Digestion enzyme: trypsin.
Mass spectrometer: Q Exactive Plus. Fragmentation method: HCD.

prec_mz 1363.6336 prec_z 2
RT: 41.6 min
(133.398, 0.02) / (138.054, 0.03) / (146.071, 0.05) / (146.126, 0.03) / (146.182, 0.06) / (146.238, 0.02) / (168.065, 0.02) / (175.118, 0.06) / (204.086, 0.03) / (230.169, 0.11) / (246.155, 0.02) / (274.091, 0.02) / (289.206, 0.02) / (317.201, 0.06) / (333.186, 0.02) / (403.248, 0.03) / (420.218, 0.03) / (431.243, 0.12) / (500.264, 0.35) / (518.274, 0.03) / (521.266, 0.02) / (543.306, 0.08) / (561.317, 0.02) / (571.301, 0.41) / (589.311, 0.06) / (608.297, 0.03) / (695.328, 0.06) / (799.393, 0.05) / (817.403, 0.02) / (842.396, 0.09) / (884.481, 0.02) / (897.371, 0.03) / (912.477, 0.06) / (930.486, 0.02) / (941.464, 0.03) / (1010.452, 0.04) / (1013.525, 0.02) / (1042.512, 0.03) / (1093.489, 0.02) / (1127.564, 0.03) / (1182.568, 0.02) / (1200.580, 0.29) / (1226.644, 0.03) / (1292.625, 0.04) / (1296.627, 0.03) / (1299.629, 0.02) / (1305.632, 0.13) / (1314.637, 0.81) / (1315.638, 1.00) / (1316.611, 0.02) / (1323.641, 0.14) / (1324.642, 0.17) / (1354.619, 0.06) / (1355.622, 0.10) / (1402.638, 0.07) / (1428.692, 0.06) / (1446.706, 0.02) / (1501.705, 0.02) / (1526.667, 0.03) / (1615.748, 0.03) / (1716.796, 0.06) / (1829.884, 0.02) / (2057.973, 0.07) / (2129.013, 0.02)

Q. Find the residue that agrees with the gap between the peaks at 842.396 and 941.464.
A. The two peaks differ by 99.068; this matches valine (V), residue mass 99.068.

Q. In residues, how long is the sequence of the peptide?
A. The peptide is 24 residues long.

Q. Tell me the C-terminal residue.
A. Arginine, symbol R.

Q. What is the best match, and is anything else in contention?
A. (tmt)-SNS(ph)APMITNVSDGTTVFSSTSSAR (0.99)

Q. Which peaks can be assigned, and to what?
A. y1 at 175.118, whole tag at 230.169, y2 at 246.155, a1 at 289.206, b1 at 317.201, y3 at 333.186, a2 at 403.248, y4 at 420.218, b2 at 431.243, b3-H3PO4 at 500.264, y5 at 521.266, b4-H3PO4 at 571.301, y6 at 608.297, y7 at 695.328, b6-H3PO4 at 799.393, y8 at 842.396, b6 at 897.371, b7-H3PO4 at 912.477, y9 at 941.464, b7 at 1010.452, b8-H3PO4 at 1013.525, y10 at 1042.512, b8-H2O at 1093.489, b9-H3PO4 at 1127.564, y12-H2O at 1182.568, y12 at 1200.580, b10-H3PO4 at 1226.644, precursor-H3PO4++ at 1314.637, precursor-H2O++ at 1354.619, y14 at 1402.638, b12-H3PO4 at 1428.692, y15 at 1501.705, b12 at 1526.667, y16 at 1615.748, y17 at 1716.796, y18 at 1829.884, y20 at 2057.973, y21 at 2129.013

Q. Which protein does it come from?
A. P2R1A-PPP2R2A-interacting phosphatase regulator 1 (LOC101883815, A0A8M3AWQ6), residues 18 to 41.

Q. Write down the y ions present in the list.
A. y1, y2, y3, y4, y5, y6, y7, y8, y9, y10, y12, y14, y15, y16, y17, y18, y20 and y21.